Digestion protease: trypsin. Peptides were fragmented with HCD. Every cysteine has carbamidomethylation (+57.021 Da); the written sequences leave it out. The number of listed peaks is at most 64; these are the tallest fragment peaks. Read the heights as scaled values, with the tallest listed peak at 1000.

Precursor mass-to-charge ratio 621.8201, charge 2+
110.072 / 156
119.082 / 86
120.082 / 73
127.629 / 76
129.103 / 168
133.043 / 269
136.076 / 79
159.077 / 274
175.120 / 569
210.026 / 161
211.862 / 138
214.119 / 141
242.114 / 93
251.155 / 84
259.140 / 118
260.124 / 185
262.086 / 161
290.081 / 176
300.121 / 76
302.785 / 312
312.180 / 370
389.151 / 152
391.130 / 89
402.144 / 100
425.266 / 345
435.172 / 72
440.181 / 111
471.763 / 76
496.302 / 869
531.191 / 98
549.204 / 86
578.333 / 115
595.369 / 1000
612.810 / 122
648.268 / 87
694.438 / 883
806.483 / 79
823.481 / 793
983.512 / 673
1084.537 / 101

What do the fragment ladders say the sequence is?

The precursor ion (m/z 621.8201, charge 2+) has a neutral mass of 1241.626 Da.

y-ion ladder, read starting at the C-terminus, from H2O plus a proton (19.018):
y1 175.120: +156.102 = R
y2 312.180: +137.060 = H
y3 425.266: +113.086 = L/I
y4 496.302: +71.036 = A
y5 595.369: +99.067 = V
y6 694.438: +99.069 = V
y7 823.481: +129.043 = E
y8 983.512: +160.031 = C(+57.02)
Between the last y ion and the whole peptide (MH+): 259.12 = maybe K + M; order not shown

Reading the b ions from the N-terminus, with a proton (1.007) as the start:
b2 159.077: +158.070 = maybe A + S, or G + T; order not shown
b3 260.124: +101.047 = T
b5 549.204: +289.080 = maybe C(+57.02) + E; order not shown
b6 648.268: +99.064 = V

Sequence with mass gaps: <158.070>TCEVVALHR. Mass does not tell L from I, so L stands for either.

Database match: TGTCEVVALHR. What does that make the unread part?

158.070: TG, 158.069 by calculation
Whole peptide: calculated 1241.619 Da, measured 1241.626.

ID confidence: 0.99
Ion assignments:
* 595.369 = y5
* 694.438 = y6
* 496.302 = y4
* 823.481 = y7
* 983.512 = y8
* 175.120 = y1
* 312.180 = y2
* 425.266 = y3
* 159.077 = b2
* 133.043 = Imm-C(cam)
* 260.124 = b3
* 290.081 = int. CE
* 262.086 = int. TC
* 110.072 = Imm-H
* 389.151 = int. CEV
* 612.810 = p-H2O++
* 402.144 = b4-H2O
* 531.191 = b5-H2O
* 242.114 = b3-H2O
* 391.130 = int. TCE
* 648.268 = b6
* 549.204 = b5